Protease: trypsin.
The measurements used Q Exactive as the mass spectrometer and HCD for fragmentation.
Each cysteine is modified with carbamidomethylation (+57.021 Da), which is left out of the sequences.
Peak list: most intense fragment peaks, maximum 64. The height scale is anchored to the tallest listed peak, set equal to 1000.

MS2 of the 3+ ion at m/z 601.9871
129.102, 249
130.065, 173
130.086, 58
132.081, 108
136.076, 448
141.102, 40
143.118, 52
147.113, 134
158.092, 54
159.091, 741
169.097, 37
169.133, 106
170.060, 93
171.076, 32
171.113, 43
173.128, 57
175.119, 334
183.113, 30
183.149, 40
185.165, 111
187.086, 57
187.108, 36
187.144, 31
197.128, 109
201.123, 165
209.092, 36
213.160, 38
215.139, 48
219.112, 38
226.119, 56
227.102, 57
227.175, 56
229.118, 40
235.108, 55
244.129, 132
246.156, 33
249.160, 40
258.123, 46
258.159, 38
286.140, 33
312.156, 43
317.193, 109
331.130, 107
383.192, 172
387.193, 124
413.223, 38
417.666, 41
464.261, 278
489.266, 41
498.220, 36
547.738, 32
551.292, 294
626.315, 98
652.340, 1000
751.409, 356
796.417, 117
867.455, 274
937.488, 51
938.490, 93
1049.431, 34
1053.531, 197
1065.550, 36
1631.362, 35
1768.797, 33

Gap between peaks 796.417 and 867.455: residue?
Here the gap is 71.038, a match for alanine (A) with its residue mass of 71.037.

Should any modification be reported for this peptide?
No, there is none to report.

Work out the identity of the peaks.
VA-CO internal (143.118); y1-NH3+ (158.092); Imm-W (159.091); PV-CO internal (169.133); VA internal (171.113); VT-CO internal (173.128); y1+ (175.119); VT-H2O internal (183.113); PV internal (197.128); VT internal (201.123); FA internal (219.112); b2-H2O+ (226.119); b2-NH3+ (227.102); DL internal (229.118); SF internal (235.108); b2+ (244.129); y2+ (246.156); AW internal (258.123); VAD internal (286.140); DPV internal (312.156); y3+ (317.193); DPVA internal (383.192); y4+ (464.261); y5+ (551.292); b6+ (626.315); y6+ (652.340); y7+ (751.409); b8+ (796.417); b9+ (867.455); y8+ (937.488); b10+ (1053.531); y10+ (1065.550)

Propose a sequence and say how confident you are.
  KDPVADLGAWVTSFAAR | 99%

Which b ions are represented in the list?
b2, b6, b8, b9 and b10.